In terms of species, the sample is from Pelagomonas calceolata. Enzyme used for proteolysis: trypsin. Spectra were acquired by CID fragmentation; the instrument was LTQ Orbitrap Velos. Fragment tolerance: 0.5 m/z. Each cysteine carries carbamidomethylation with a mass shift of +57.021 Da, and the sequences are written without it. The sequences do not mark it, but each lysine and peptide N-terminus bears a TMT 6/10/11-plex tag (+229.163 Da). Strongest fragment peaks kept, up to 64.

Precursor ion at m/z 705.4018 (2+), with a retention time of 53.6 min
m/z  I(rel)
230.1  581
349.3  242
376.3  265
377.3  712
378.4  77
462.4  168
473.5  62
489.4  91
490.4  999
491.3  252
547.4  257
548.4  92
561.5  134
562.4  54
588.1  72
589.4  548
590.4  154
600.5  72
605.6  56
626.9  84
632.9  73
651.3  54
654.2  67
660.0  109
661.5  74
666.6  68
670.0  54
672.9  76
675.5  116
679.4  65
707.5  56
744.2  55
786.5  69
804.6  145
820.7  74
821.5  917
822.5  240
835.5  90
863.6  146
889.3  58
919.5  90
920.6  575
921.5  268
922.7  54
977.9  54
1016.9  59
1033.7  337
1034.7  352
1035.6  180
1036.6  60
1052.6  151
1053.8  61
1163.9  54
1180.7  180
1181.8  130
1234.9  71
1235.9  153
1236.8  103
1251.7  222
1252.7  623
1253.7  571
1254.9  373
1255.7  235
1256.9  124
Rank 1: FLVNCGNK, very strong
Modified residues: only the fixed ones | Molecular formula: C57[13C]8H106N14[15N]2O16S | Precursor error: -0.9 ppm | Matched intensity: 55% | Backbone bonds with an ion: 6 of 7 | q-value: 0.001 | Measured neutral mass: 1408.789 Da | Order taken from the database: G6-N7
Peak assignments:
490.4 → y2 or b2
821.5 → y5
377.3 → b1
920.6 → y6
589.4 → b3
1034.7 → b7
1033.7 → y7
921.5 → y6 isotope
376.3 → y1
547.4 → y3
349.3 → a1
822.5 → y5 isotope
1035.6 → b7 isotope
462.4 → a2
590.4 → b3 isotope
863.6 → b5
561.5 → a3
675.5 → a4
548.4 → y3 isotope
835.5 → a5
378.4 → b1 isotope
707.5 → y4